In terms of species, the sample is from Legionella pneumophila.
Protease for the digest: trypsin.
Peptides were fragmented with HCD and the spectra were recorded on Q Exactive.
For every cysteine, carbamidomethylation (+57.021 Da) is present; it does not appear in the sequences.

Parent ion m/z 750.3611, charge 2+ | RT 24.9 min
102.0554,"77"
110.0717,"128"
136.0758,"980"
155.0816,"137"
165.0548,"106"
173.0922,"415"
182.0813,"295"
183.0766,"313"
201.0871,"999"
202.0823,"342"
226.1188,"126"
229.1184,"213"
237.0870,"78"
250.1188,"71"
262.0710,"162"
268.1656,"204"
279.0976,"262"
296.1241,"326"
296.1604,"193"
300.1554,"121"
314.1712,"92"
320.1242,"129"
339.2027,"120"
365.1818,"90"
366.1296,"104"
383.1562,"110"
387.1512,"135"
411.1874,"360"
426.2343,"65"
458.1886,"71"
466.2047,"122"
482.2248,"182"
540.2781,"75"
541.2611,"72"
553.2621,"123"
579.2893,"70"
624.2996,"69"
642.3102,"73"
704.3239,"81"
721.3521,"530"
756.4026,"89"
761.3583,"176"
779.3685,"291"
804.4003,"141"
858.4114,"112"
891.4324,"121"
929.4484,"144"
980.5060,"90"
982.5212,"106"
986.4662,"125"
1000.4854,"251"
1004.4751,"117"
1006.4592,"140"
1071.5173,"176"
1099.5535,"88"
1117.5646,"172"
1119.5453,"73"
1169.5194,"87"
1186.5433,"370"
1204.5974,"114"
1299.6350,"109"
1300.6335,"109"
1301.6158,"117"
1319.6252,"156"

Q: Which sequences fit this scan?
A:
1) EAIDAAAHPQLSNY (0.99)

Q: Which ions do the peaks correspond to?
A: 102.06 (a1+), 110.07 (immonium H), 136.08 (immonium Y), 173.09 (a2+), 182.08 (y1+), 183.08 (b2-H2O+), 201.09 (b2+), 202.08 (internal SN), 226.12 (internal PQ), 229.12 (internal ID), 279.10 (y2-NH3+), 296.12 (y2+), 296.16 (b3-H2O+), 300.16 (internal AID), 314.17 (b3+), 339.20 (internal PQL), 366.13 (y3-NH3+), 383.16 (y3+), 411.19 (b4-H2O+), 426.23 (internal PQLS), 482.22 (b5-H2O+), 540.28 (internal PQLSN), 553.26 (b6-H2O+), 624.30 (y5+), 642.31 (b7+), 704.32 (y6-NH3+), 721.35 (y6+), 761.36 (b8-H2O+), 779.37 (b8+), 858.41 (y7+), 929.45 (y8+), 986.47 (b10-H2O+), 1000.49 (y9+), 1004.48 (b10+), 1071.52 (y10+), 1099.55 (b11-H2O+), 1117.56 (b11+), 1169.52 (y11-NH3+), 1186.54 (y11+), 1204.60 (b12+), 1299.64 (y12+), 1300.63 (b13-H2O+), 1301.62 (b13-NH3+)

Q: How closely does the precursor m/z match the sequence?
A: From the calculated m/z, 750.3599, an error of +1.6 ppm follows.

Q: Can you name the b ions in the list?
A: b2, b3, b7, b8, b10, b11 and b12.

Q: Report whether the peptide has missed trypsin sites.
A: Zero missed sites.

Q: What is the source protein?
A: Endolytic murein transglycosylase (mltG, A0AAN5KQW1), residues 287 to 300 (not unique: other genes encoding it, 1).